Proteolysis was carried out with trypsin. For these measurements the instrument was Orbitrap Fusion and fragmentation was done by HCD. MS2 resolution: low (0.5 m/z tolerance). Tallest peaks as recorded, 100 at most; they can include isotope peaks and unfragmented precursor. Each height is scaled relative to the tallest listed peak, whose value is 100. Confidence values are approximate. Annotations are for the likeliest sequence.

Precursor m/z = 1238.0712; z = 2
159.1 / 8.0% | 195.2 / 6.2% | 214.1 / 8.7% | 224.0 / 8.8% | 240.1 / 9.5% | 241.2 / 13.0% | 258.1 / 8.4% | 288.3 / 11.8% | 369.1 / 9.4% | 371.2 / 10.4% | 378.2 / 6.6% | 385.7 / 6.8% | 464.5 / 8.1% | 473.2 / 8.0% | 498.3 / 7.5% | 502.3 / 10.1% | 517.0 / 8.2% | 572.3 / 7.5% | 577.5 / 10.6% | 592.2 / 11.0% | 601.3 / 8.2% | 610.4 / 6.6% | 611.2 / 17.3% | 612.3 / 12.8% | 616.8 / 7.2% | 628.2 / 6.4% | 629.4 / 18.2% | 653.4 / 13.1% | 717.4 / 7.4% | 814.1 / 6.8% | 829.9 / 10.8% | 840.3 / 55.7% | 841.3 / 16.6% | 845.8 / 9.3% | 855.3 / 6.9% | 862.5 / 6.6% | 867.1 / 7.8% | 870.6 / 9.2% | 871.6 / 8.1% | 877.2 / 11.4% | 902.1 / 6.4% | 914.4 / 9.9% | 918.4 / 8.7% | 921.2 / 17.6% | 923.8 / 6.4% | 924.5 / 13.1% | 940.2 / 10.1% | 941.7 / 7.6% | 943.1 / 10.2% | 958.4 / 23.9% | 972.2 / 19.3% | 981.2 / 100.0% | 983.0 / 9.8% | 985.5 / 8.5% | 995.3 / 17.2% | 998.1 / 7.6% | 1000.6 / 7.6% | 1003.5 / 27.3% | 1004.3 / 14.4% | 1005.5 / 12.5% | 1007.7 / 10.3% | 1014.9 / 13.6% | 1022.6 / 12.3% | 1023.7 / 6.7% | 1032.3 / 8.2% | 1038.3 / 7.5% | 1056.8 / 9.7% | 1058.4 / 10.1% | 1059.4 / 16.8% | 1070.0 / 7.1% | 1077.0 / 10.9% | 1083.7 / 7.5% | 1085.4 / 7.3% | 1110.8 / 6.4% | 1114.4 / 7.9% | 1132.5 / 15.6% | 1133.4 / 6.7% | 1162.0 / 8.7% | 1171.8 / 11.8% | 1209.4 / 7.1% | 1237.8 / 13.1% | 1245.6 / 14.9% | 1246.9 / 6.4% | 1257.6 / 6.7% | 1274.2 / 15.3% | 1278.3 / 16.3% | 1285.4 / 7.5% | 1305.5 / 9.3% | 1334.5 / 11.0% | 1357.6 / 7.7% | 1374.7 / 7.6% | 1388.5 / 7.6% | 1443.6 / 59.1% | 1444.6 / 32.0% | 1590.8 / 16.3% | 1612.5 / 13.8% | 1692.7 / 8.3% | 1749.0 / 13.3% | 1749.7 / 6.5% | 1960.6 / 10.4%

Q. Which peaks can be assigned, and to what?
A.
y2 +LR 288.3
y5 +PED 629.4
y7 +PN 840.3
y8 +Y 1003.5
y9 +E 1132.5
y10 +I 1245.6
y12 +PT 1443.6
y13 +F 1590.8
y15 +GT 1749.0
y17++ +PD 981.2
b2 +EQ 258.1
b9 1032.3
y5-H2O 611.2
y8-H2O 985.5
y9-H2O 1114.4
b2-H2O 240.1
b3-H2O 369.1
y7 isotope 841.3
y8 isotope 1004.3
y9 isotope 1133.4
y12 isotope 1444.6

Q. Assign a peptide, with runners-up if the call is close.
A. EQEQPDGTFPTIEYPNPEDLR
Chance of being right: 99%
Close rivals: none found

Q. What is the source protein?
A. Phosphoglucomutase (HMPREF0389_00891, D6GQB6), residues 261 to 281.